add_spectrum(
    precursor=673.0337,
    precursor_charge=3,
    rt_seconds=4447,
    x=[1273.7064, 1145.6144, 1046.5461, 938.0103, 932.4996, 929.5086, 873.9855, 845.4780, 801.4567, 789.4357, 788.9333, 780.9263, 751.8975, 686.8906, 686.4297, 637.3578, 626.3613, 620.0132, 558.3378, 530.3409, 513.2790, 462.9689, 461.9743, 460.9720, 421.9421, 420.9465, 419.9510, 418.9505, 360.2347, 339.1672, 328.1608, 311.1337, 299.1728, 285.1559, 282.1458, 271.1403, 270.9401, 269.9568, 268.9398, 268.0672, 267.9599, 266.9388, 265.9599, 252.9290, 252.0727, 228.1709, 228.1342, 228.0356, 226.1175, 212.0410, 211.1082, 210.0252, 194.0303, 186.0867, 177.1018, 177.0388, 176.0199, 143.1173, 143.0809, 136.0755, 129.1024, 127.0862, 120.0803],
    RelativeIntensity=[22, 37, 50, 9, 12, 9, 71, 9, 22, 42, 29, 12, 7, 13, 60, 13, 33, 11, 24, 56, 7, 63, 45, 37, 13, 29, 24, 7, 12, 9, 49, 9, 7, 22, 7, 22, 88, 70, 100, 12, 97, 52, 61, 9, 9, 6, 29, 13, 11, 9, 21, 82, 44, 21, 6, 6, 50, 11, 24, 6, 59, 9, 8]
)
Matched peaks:
120.0803	imm(F)
129.1024	y1-H2O
143.0809	b1
228.1342	GLG internal
271.1403	b2
299.1728	QGL internal
311.1337	b3-NH3
328.1608	b3
360.2347	y3
530.3409	y5
637.3578	y12²⁺
686.4297	y7
686.8906	y13²⁺
788.9333	y15²⁺
789.4357	y15²⁺ isotope
801.4567	y8
845.4780	y16²⁺
873.9855	y17²⁺
929.5086	y18-NH3²⁺
932.4996	y9
938.0103	y18²⁺
1046.5461	y10
1145.6144	y11
1273.7064	y12
Candidate: (+43.01)-VQGLGFVKVNMDGVGIGRK, probability 85%
Calculated monoisotopic mass: 2016.0939 Da; Share of listed intensity explained: 37%; Bonds covered: 13 of 18; Precursor neutral mass: 2016.079 Da; Order not shown by the fragments: G5-F6, G13-V14, G15-I16, G17-K19

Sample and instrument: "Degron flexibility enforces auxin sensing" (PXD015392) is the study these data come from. Derived from Arabidopsis thaliana. In vitro ubiquitylation reactions stopped with urea, reduced and alkylated (or not), trypsin digested, desalted; C18 nano-LC 120 min gradient on Q Exactive Plus, Top10 DDA HCD; GG/LRGG remnant search. Protein cleavage by trypsin. Note that the instrument was Q Exactive Plus.